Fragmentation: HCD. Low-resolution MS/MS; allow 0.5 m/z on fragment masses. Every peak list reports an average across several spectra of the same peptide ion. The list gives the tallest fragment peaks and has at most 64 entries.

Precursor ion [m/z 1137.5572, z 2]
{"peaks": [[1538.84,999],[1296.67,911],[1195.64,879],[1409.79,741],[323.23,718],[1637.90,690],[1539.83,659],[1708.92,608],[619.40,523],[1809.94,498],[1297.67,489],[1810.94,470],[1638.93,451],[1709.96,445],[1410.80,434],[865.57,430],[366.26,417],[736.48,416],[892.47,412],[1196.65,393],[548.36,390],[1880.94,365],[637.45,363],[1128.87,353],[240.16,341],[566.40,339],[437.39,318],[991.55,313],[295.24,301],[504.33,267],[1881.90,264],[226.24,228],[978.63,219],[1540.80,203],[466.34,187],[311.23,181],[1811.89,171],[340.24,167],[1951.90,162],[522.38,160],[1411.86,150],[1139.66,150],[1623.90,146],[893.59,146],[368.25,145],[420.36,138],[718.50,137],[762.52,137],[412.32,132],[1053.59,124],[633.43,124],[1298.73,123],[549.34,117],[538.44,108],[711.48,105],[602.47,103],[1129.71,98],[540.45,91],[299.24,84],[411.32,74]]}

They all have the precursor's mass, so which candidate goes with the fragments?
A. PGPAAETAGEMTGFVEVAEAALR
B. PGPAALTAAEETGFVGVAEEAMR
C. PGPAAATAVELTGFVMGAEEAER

C fits best.

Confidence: confident, 99%
Peaks accounted for: 295.24 is a(4) | 323.23 is b(4) | 366.26 is a(5) | 437.39 is a(6) | 504.33 is y(4) | 538.44 is a(7) | 548.36 is b(7)-H2O | 549.34 is b(7)-H2O isotope | 566.40 is b(7) | 619.40 is b(8)-H2O | 633.43 is y(5) | 637.45 is b(8) | 718.50 is b(9)-H2O | 736.48 is b(9) | 865.57 is b(10) | 892.47 is y(8) | 893.59 is y(8) isotope | 978.63 is b(11) | 991.55 is y(9) | 1128.87 is parent-H2O++ | 1195.64 is y(11) | 1196.65 is y(11) isotope | 1296.67 is y(12) | 1297.67 is y(12) isotope | 1409.79 is y(13) | 1410.80 is y(13) isotope | 1538.84 is y(14) | 1539.83 is y(14) isotope | 1623.90 is b(18)-H2O | 1637.90 is y(15) | 1638.93 is y(15) isotope | 1708.92 is y(16) | 1709.96 is y(16) isotope | 1809.94 is y(17) | 1810.94 is y(17) isotope | 1880.94 is y(18) | 1881.90 is y(18) isotope | 1951.90 is y(19)